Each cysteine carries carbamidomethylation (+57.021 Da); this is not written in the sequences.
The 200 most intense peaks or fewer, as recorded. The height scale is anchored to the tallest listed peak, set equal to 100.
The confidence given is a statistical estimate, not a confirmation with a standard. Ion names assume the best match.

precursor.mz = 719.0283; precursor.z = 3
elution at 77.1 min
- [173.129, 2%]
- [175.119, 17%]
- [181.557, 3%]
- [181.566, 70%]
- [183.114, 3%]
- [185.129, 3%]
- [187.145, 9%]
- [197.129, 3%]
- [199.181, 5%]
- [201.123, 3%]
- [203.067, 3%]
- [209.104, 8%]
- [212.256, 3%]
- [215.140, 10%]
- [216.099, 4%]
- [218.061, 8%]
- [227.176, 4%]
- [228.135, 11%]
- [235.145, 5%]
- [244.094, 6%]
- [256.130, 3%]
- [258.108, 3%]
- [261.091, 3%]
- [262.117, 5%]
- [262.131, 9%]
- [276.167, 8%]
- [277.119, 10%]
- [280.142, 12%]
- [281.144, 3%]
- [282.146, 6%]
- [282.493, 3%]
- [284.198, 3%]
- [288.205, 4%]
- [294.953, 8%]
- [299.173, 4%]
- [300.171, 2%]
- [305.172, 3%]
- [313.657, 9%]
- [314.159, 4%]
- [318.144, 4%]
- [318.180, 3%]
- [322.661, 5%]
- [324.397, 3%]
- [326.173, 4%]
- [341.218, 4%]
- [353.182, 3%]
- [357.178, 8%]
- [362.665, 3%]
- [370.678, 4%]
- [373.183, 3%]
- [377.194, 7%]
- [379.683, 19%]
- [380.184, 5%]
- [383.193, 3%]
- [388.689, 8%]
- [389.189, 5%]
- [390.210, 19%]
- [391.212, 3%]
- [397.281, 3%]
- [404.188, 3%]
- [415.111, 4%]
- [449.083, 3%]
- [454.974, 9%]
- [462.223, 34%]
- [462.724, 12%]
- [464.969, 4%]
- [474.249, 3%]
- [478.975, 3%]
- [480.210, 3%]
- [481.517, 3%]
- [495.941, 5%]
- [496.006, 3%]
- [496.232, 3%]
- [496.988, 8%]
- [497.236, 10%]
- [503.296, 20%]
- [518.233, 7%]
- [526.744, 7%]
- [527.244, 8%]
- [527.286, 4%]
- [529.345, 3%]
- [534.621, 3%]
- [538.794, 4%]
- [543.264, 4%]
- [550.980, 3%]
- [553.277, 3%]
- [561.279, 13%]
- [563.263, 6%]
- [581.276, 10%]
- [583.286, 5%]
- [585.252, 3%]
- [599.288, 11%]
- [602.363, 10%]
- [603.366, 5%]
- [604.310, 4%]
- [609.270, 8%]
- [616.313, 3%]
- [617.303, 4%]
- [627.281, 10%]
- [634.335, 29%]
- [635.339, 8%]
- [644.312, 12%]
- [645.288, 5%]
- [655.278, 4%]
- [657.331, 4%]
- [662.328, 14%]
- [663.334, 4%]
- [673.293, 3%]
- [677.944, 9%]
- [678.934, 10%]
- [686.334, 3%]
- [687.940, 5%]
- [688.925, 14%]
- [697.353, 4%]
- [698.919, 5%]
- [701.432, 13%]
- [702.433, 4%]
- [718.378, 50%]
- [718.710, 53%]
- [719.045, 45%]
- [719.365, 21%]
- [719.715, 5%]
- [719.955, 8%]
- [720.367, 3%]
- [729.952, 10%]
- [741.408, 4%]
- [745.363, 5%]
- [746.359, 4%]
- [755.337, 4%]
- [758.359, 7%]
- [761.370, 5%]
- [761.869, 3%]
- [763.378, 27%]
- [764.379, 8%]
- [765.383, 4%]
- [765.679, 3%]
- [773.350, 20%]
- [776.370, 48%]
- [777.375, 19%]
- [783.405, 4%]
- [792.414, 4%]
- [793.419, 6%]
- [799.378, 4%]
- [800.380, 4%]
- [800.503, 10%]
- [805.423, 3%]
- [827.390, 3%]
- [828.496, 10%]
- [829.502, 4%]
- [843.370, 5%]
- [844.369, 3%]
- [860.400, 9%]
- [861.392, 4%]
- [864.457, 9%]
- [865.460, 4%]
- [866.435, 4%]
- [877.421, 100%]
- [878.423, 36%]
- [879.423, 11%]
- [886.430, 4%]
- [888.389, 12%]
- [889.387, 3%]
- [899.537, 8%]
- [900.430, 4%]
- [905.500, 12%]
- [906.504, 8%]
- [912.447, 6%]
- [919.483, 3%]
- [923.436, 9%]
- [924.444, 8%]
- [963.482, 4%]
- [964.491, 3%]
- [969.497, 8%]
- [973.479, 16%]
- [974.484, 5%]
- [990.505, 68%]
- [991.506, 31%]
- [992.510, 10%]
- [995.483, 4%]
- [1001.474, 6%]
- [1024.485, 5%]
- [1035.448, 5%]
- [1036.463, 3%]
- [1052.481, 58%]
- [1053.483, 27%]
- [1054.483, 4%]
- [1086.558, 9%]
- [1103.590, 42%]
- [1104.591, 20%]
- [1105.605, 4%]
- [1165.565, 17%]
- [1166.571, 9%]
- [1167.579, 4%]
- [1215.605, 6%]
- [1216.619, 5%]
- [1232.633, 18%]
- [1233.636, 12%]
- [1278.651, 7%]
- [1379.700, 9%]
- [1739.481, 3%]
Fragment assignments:
877.421	y7
990.505	y8
1052.481	b10
776.370	b8
1103.590	y9
878.423	y7 isotope
462.223	b9++
991.506	y8 isotope
634.335	y5
1053.483	b10 isotope
763.378	y6
503.296	y4
1104.591	y9 isotope
777.375	b8 isotope
390.210	y3
379.683	b8-H2O++
1232.633	y10
1165.565	b11
175.119	y1
973.479	y8-NH3
662.328	b7
561.279	b6
280.142	b3
644.312	b7-H2O
1233.636	y10 isotope
462.724	b9++ isotope
879.423	y7 2nd isotope
228.135	int LN
992.510	y8 2nd isotope
497.236	int PPSTN
277.119	int FE
923.436	b9
1086.558	y9-NH3
1166.571	b11 isotope
860.400	y7-NH3
1379.700	y11
262.131	b3-H2O
388.689	b8++
209.104	b2
924.444	b9 isotope
527.244	b10++ isotope
764.379	y6 isotope
357.178	int LNE
276.167	y2
635.339	y5 isotope
758.359	b8-H2O
1278.651	b12
526.744	b10++
518.233	b10-NH3++
377.194	b4
1215.605	y10-NH3
282.146	int PPS
244.094	int NE
1035.448	b10-NH3
322.661	b7-H2O++
745.363	y6-H2O
974.484	y8-NH3 isotope
262.117	int NF
389.189	b8++ isotope
199.181	int IL-CO
1216.619	y10-NH3 isotope
583.286	b11++
761.370	b14++
380.184	b8-H2O++ isotope
1024.485	a10
216.099	int TN
1167.579	b11 2nd isotope
663.334	b7 isotope
341.218	int ILN
617.303	y5-NH3
1054.483	b10 2nd isotope
765.383	y6 2nd isotope
543.264	b6-H2O
227.176	int IL
373.183	y3-NH3
281.144	b3 isotope
474.249	b5
761.869	b14++ isotope
391.212	y3 isotope
383.193	int PPST
353.182	int APPS
261.091	int EM
Peptide matches:
* HAAPPSTNFEILNEMLNTR, 99%
Precursor mass error: +4.8 ppm
Matched intensity: 57%
Backbone bonds with an ion: 17 of 18
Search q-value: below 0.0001
Protein match: Exosome complex exonuclease DIS3 (DIS3, Q08162)
Taxon: Saccharomyces cerevisiae
Precursor neutral mass: 2154.063 Da

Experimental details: Organism(s): Saccharomyces cerevisiae. The sample: material: cells; medium: medium lacking leucine and uracil. Digested with trypsin. The measurements used Orbitrap Eclipse as the mass spectrometer and HCD for fragmentation.